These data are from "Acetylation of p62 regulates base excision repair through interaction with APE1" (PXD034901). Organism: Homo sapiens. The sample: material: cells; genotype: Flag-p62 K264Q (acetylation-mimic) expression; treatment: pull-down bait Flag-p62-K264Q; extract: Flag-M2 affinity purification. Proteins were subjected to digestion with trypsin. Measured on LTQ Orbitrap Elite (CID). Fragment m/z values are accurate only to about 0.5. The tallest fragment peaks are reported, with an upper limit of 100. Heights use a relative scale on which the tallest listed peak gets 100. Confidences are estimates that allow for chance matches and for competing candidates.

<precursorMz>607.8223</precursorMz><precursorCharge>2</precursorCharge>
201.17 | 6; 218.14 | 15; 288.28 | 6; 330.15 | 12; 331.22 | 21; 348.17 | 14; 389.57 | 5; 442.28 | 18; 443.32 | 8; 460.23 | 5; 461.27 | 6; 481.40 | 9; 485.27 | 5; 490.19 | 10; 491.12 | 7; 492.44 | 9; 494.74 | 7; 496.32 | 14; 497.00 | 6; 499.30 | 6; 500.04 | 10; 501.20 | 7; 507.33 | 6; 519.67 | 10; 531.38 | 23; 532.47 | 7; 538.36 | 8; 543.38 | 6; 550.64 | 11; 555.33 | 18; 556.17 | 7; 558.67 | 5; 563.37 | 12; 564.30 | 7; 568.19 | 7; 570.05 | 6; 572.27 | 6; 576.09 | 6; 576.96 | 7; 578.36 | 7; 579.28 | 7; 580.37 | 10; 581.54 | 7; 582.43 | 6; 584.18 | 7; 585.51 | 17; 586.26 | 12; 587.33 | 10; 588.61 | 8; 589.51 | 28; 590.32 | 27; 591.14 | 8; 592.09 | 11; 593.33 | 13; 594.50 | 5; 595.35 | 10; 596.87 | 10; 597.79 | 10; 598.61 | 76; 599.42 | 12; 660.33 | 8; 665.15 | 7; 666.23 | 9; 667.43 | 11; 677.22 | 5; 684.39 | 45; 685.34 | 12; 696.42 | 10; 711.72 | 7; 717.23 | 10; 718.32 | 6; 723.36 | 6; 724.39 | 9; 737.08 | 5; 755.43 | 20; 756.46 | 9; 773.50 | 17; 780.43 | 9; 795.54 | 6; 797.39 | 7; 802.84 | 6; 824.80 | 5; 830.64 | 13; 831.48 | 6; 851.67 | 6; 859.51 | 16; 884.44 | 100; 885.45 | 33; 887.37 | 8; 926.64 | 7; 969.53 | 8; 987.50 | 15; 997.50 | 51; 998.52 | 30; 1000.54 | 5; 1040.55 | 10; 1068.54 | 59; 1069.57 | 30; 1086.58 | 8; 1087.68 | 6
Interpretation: (fo)-RQELEAELAK [fair]
Observed mass: 1213.630 Da
Matched peaks:
201.17: y2-17
218.14: y2
331.22: y3
442.28: b3
460.23: y4
531.38: y5
532.47: y5 isotope
538.36: b4-17
555.33: b4
556.17: b4 isotope
598.61: p-18^2
660.33: y6
667.43: b5-17
684.39: b5
685.34: b5 isotope
755.43: b6
773.50: y7
884.44: b7
885.45: b7 isotope
969.53: a8
997.50: b8
998.52: b8 isotope
1040.55: a9
1068.54: b9
1069.57: b9 isotope